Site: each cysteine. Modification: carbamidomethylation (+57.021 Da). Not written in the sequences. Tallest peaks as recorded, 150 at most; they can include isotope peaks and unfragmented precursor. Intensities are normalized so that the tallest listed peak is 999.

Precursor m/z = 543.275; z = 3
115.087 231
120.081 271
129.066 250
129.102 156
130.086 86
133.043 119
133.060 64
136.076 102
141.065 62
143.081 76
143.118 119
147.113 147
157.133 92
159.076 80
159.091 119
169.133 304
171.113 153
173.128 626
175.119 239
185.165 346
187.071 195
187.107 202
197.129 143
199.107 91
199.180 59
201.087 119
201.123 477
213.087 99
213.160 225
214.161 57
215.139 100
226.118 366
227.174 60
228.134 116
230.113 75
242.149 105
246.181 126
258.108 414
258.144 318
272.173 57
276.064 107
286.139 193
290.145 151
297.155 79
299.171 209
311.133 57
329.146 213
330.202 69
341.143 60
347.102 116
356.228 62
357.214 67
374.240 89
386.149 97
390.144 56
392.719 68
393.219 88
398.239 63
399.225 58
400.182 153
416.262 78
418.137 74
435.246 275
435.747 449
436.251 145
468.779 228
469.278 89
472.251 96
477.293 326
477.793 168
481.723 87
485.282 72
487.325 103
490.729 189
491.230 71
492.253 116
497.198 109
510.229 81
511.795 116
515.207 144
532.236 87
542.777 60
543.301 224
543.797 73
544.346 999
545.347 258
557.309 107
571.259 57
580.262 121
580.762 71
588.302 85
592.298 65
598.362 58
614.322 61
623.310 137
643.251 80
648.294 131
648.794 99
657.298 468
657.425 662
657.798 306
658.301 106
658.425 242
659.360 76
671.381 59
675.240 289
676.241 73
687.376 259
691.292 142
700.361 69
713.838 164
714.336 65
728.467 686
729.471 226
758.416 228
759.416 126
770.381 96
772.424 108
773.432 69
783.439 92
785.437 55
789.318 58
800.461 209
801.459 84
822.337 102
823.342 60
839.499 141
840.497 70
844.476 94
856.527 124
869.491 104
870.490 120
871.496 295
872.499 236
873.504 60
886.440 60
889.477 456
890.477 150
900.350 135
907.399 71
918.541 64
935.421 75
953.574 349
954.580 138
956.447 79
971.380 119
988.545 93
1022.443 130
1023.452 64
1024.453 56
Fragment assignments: y1 +K at 147.113, y2 +V at 246.181, y3 +Q at 374.240, y4 +L at 487.325, y6 +IG at 657.425, y7 +A at 728.467, y8 +Q at 856.527, y9 +P at 953.574, y9^2 at 477.293, y10^2 +C at 557.309, b2 +AG at 129.066, b3 +E at 258.108, b4 +A at 329.146, b5 +A at 400.182, b6 +D at 515.207, b7 +C at 675.240, b9 +PQ at 900.350, b10 +A at 971.380, y1-H2O at 129.102, y1-NH3 at 130.086, y3-NH3 at 357.214, y7-NH3^2 at 356.228, y8-NH3 at 839.499, y9-NH3^2 at 468.779, y15-NH3^2 at 770.381, b4-H2O at 311.133, b6-H2O at 497.198, a3 at 230.113, int AIG at 242.149, int PQA at 297.155, int GLQ at 299.171, int ADC at 347.102, int CPQ at 386.149, int GLQV at 398.239, int AADC at 418.137, imm C(cam) at 133.043, y9-NH3^2 isotope at 469.278, y9^2 isotope at 477.793, y6 isotope at 658.425, b7 isotope at 676.241, y7 isotope at 729.471, y8-NH3 isotope at 840.497, y9 isotope at 954.580
Candidate sequences:
#1 AGEAADCPQAIGLQVK 0.99
Molecular formula: C68H114N20O24S; Calculated monoisotopic mass: 1626.8036 Da; Intensity explained: 32%; Backbone bonds with an ion: 13 of 15; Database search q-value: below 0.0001; Precursor neutral mass: 1626.803 Da

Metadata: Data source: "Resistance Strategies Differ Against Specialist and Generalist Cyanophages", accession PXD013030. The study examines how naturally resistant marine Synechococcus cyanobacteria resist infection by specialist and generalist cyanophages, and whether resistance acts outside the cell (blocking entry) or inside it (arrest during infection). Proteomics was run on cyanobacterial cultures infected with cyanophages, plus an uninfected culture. Proteolytic enzyme: trypsin. Data were collected with HCD fragmentation on Q Exactive.